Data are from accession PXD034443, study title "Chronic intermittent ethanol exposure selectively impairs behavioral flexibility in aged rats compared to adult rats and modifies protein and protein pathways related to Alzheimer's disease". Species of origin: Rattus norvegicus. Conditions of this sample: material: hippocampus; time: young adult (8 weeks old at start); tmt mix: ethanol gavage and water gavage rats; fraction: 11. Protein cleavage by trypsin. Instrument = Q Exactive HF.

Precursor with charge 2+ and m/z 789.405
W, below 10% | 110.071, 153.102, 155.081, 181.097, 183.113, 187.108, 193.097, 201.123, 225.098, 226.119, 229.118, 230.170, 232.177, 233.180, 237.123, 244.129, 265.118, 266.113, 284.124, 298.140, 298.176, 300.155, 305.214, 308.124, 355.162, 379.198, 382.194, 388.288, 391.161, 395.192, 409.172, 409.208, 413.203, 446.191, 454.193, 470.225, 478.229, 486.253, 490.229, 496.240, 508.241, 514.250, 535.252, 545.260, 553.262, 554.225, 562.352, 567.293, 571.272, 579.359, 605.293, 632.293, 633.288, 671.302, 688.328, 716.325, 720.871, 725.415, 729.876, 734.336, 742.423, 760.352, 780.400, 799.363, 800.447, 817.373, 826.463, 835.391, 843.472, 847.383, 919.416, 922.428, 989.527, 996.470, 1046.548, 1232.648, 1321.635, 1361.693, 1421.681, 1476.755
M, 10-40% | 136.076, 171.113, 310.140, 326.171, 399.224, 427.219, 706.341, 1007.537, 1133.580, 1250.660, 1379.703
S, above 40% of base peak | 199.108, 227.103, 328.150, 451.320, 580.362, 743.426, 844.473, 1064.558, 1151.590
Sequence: TPEVSGYTYEK(+304.21) (very high, 99%)
PTMs: a TMTpro tag on K11
Chemical formula: C65[13C]7H109N13[15N]2O24
Calculated monoisotopic mass: 1576.7945 Da
Matched intensity: 89%
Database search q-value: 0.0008
Source protein: Microtubule-associated protein 1B (Map1b, P15205)
Location: 1959-1969
Annotation:
| m/z | ion |
|---|---|
| 328.150 | b3 |
| 1151.590 | y7 |
| 844.473 | y4 |
| 743.426 | y3 |
| 199.108 | b2 |
| 1064.558 | y6 |
| 451.320 | y1 |
| 580.362 | y2 |
| 227.103 | internal PE |
| 171.113 | a2 |
| 1007.537 | y5 |
| 326.171 | internal PEV |
| 310.140 | b3-H2O |
| 427.219 | b4 |
| 1250.660 | y8 |
| 399.224 | a4 |
| 136.076 | Imm-Y |
| 1379.703 | y9 |
| 1133.580 | y7-H2O |
| 706.341 | a7 |
| 305.214 | intact tag |
| 553.262 | b6-H2O |
| 514.250 | b5 |
| 413.203 | internal PEVS |
| 409.208 | b4-H2O |
| 716.325 | b7-H2O |
| 562.352 | y2-H2O |
| 571.272 | b6 |
| 201.123 | internal EV-CO |
| 1476.755 | y10 |
| 409.172 | internal SGYT |
| 826.463 | y4-H2O |
| 300.155 | a3 |
| 734.336 | b7 |
| 181.097 | b2-H2O |
| 1046.548 | y6-H2O |
| 496.240 | b5-H2O |
| 244.129 | internal VSG |
| 265.118 | internal YT |
| 229.118 | internal EV |
| 817.373 | b8-H2O |
| 633.288 | internal PEVSGY |
| 1361.693 | y9-H2O |
| 237.123 | internal YT-CO |
| 470.225 | internal PEVSG |
| 308.124 | internal SGY |
| 835.391 | b8 |
| 1232.648 | y8-H2O |
| 486.253 | a5 |
| 187.108 | internal VS |
| 729.876 | y10-H2O 2+ |
| 989.527 | y5-H2O |
| 226.119 | internal VSG-H2O |
| 780.400 | prec-H2O 2+ |
| 725.415 | y3-H2O |
| 567.293 | y7-H2O 2+ |